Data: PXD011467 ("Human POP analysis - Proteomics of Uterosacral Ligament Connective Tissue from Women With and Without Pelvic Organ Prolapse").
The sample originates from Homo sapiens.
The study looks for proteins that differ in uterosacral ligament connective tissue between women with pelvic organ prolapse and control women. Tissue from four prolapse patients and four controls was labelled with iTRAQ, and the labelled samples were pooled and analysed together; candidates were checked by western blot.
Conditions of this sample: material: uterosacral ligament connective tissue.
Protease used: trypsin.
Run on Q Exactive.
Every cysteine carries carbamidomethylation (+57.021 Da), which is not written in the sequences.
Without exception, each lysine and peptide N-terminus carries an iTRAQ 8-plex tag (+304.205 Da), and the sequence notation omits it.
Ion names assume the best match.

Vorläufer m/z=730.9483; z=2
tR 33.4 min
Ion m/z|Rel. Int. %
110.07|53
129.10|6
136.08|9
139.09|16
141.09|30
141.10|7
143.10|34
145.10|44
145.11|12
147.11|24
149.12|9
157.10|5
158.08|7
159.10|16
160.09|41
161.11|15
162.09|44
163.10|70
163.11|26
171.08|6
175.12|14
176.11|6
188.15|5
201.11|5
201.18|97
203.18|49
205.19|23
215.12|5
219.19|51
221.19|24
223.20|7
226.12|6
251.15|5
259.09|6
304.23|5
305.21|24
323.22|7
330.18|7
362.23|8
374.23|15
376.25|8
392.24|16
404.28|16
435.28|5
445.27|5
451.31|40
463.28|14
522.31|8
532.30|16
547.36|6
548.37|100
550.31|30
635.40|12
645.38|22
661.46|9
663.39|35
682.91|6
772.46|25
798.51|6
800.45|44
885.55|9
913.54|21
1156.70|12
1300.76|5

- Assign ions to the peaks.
    451.31 y1
  548.37 y2
  661.46 y3
  798.51 y4
  392.24 b1
  463.28 b2
  550.31 b3
  663.39 b4
  800.45 b5
  913.54 b6
  445.27 b2-H2O
  532.30 b3-H2O
  645.38 b4-H2O
  435.28 a2
  522.31 a3
  635.40 a4
  772.46 a5
  110.07 Imm-H

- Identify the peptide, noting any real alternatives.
  SASLHLPK
P(correct): 90%
Next best: n/a